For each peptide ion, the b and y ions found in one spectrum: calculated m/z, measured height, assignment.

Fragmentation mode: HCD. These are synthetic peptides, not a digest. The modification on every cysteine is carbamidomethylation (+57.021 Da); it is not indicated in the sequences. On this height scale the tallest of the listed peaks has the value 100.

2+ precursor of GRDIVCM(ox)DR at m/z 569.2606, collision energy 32
• 175.119;100 [y1]
• 214.130;17 [b2]
• 290.146;8 [y2]
• 329.157;29 [b3]
• 351.174;4 [b6 2+]
• 437.181;4 [y3]
• 442.241;8 [b4]
• 541.309;39 [b5]
• 597.212;19 [y4]
• 696.280;21 [y5]
• 701.340;17 [b6]
• 809.364;14 [y6]
• 848.375;5 [b7]
• 924.391;19 [y7]
• 963.402;30 [b8]

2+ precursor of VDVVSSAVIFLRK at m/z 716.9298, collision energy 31
• 147.113;5 [y1]
• 215.103;28 [b2]
• 303.214;7 [y2]
• 314.171;79 [b3]
• 413.239;11 [b4]
• 416.298;4 [y3]
• 467.298;1 [y8 2+]
• 500.271;2 [b5]
• 510.814;8 [y9 2+]
• 560.348;12 [y10 2+]
• 563.366;18 [y4]
• 587.304;2 [b6]
• 609.882;24 [y11 2+]
• 658.341;7 [b7]
• 667.396;10 [y12 2+]
• 676.450;27 [y5]
• 757.409;4 [b8]
• 775.519;27 [y6]
• 846.556;22 [y7]
• 933.588;34 [y8]
• 1020.620;100 [y9]
• 1119.688;33 [y10]
• 1218.757;5 [y11]
• 1333.784;2 [y12]

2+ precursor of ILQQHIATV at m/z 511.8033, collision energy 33
• 110.071;20 [immonium H]
• 118.086;35 [y1]
• 219.134;100 [y2]
• 227.175;61 [b2]
• 290.171;4 [y3]
• 310.679;10 [b5 2+]
• 355.234;11 [b3]
• 367.221;9 [b6 2+]
• 398.719;2 [y7 2+]
• 402.740;6 [b7 2+]
• 455.261;3 [y8 2+]
• 483.293;6 [b4]
• 540.314;43 [y5]
• 620.352;91 [b5]
• 668.373;12 [y6]
• 733.436;28 [b6]
• 796.431;33 [y7]
• 804.473;28 [b7]
• 905.520;6 [b8]
• 909.515;31 [y8]

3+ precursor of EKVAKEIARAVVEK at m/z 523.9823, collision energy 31
• 258.145;14 [b2]
• 343.198;3 [b6 2+]
• 351.219;29 [y6 2+]
• 357.213;24 [b3]
• 386.737;23 [y7 2+]
• 399.740;4 [b7 2+]
• 428.250;18 [b4]
• 435.258;7 [b8 2+]
• 443.279;12 [y8 2+]
• 507.801;11 [y9 2+]
• 513.309;12 [b9 2+]
• 556.345;6 [b5]
• 571.848;34 [y10 2+]
• 598.362;3 [b11 2+]
• 607.367;60 [y11 2+]
• 647.896;2 [b12 2+]
• 656.901;100 [y12 2+]
• 685.388;7 [b6]
• 701.430;74 [y6]
• 720.948;3 [y13 2+]
• 772.468;49 [y7]
• 798.472;6 [b7]
• 869.509;6 [b8]
• 885.552;12 [y8]
• 1014.594;11 [y9]

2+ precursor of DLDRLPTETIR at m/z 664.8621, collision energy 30
• 175.119;20 [y1]
• 229.118;4 [b2]
• 288.203;1 [y2]
• 344.145;1 [b3]
• 389.251;13 [y3]
• 493.293;55 [y8 2+]
• 500.246;9 [b4]
• 521.264;4 [b9 2+]
• 550.807;4 [y9 2+]
• 607.349;100 [y10 2+]
• 613.330;6 [b5]
• 619.341;1 [y5]
• 716.394;30 [y6]
• 811.431;2 [b7]
• 829.478;14 [y7]
• 940.473;14 [b8]
• 1041.521;7 [b9]
• 1154.605;10 [b10]